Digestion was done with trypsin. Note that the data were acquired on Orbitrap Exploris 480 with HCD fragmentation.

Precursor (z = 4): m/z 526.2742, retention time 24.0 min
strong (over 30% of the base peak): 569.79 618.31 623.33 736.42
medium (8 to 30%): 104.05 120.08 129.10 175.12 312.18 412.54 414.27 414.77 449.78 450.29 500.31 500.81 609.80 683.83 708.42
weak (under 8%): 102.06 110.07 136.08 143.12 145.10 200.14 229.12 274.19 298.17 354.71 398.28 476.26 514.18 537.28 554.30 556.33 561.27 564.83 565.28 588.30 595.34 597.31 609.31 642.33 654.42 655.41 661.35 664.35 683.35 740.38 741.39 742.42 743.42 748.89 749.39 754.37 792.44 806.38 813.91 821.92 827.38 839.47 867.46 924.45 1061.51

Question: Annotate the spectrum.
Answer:
immonium E 102.06
immonium M 104.05
immonium H 110.07
immonium F 120.08
immonium Y 136.08
y1 175.12
y2 312.18
y10^3 412.54
b4 476.26
y4-NH3 537.28
y9-NH3^2 561.27
y9^2 569.79
a5 595.34
y10-H2O^2 609.31
y10-NH3^2 609.80
y10^2 618.31
b5 623.33
y5 683.35
y11^2 683.83
a6 708.42
b6 736.42
y12^2 740.38
y13^2 813.91
a7 839.47
b7 867.46

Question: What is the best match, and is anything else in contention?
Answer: GRYVFIMPPSRDELEHR (confident)

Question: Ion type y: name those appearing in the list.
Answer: y1, y2, y5, y9, y10, y11, y12 and y13.